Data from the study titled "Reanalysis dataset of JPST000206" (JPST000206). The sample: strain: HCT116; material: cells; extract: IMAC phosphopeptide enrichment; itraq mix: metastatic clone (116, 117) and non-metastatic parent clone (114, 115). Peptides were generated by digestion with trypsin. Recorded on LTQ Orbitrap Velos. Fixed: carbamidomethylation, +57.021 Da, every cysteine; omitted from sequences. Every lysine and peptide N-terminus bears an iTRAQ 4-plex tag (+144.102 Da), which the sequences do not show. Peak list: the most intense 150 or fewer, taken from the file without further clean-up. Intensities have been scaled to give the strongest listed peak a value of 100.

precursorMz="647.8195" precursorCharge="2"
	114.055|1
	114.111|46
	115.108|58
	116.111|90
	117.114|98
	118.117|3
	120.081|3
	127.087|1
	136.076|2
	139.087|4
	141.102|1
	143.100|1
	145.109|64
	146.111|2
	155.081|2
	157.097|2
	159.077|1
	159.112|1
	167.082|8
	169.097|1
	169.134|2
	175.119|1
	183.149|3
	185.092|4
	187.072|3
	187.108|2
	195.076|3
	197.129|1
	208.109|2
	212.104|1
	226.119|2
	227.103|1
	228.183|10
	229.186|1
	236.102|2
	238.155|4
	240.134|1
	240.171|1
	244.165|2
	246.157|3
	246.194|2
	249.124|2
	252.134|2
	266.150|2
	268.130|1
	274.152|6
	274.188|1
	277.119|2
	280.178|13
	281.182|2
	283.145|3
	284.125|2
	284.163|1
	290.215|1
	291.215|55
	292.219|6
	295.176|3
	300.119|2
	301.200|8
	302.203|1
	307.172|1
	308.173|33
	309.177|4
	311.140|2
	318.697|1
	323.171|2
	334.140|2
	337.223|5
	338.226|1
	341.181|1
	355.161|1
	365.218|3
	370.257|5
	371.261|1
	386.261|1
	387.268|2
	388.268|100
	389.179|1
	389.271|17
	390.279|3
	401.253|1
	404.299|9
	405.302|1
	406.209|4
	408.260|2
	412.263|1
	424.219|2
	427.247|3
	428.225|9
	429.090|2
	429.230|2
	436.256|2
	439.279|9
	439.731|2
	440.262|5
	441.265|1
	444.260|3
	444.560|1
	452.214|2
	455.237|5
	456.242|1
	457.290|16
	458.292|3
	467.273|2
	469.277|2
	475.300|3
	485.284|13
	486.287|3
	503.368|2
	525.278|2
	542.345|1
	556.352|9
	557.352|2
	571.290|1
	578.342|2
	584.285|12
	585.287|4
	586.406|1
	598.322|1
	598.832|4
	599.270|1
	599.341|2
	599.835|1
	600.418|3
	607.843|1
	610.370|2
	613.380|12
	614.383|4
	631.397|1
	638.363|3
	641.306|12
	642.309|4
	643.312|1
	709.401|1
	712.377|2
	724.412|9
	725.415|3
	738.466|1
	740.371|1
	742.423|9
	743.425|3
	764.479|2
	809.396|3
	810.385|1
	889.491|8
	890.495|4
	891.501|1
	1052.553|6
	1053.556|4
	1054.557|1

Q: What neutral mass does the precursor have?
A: 1293.624 Da, calculated as (m/z − 1.00728) × 2.

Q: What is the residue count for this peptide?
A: 8 residues in total.

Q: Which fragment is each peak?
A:
ion	m/z
tag reporter	114.111
tag reporter	115.108
tag reporter	116.111
tag reporter	117.114
tag reporter M+1	118.117
imm(F)	120.081
imm(Y)	136.076
whole tag	145.109
whole tag M+1	146.111
int. GV	157.097
int. EG-CO	159.077
int. EG	187.072
int. FE-CO	249.124
y1-NH3	274.188
int. FE	277.119
a1	280.178
a1 M+1	281.182
y1	291.215
y1 M+1	292.219
b1	308.173
b1 M+1	309.177
int. FEG	334.140
y2-H2O	370.257
y2-H2O M+1	371.261
y2	388.268
y2 M+1	389.271
a2	427.247
b2	455.237
b2 M+1	456.242
y3-H3PO4	457.290
y3-H3PO4 M+1	458.292
b3	584.285
b3 M+1	585.287
precursor-H3PO4²⁺	598.832
y5-H3PO4	613.380
y5-H3PO4 M+1	614.383
b4	641.306
b4 M+1	642.309
b4 M+2	643.312
a5	712.377
b5	740.371
y6-H3PO4	742.423
y6-H3PO4 M+1	743.425
b6-H3PO4	809.396
y7-H3PO4	889.491
y7-H3PO4 M+1	890.495
y7-H3PO4 M+2	891.501

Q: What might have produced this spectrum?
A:
- YFEGVS[Phospho]PK (confidence 99%)

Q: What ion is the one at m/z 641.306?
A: m/z 641.306, ion b4, the first 4 residues (YFEG), charge 1+.

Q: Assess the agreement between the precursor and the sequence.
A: Calculated m/z 647.8198 implies an error of -0.4 ppm.

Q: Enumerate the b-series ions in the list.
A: b1, b2, b3, b4 and b5.

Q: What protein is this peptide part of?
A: DNA-dependent protein kinase catalytic subunit (PRKDC, P78527), residues 682 to 689.